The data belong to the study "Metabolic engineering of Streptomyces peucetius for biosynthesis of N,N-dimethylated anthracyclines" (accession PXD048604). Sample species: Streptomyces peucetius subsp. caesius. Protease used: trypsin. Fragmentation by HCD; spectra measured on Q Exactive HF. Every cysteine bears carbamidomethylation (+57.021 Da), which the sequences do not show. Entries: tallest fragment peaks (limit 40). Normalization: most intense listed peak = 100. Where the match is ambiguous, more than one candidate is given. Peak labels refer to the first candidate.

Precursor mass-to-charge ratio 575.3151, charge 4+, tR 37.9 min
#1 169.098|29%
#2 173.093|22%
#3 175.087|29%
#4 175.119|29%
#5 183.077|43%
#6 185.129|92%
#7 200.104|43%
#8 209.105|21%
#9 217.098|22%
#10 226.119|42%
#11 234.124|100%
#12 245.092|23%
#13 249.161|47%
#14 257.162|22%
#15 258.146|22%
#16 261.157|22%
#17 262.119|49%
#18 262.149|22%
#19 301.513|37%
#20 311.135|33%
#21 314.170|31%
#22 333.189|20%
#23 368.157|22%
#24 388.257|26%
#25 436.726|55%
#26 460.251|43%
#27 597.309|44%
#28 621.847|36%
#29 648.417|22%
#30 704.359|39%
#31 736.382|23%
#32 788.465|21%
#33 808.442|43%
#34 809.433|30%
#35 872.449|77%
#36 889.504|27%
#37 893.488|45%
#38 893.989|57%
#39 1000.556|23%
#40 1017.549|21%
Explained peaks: 261.157 [y2 +NK], 460.251 [y4 +AQ], 597.309 [y5 +H], 808.442 [y15++], 893.488 [y17++ +GI], 185.129 [b2 +AL], 314.170 [b3 +E], 736.382 [b15-H2O++], 893.989 [y17++ isotope]
Best candidate: ALEAQGINVRPGPDALVHAQNK
Probability correct: 90%
Modifications: none
Molecular formula: C99H164N32O31
Precursor neutral mass: 2297.231 Da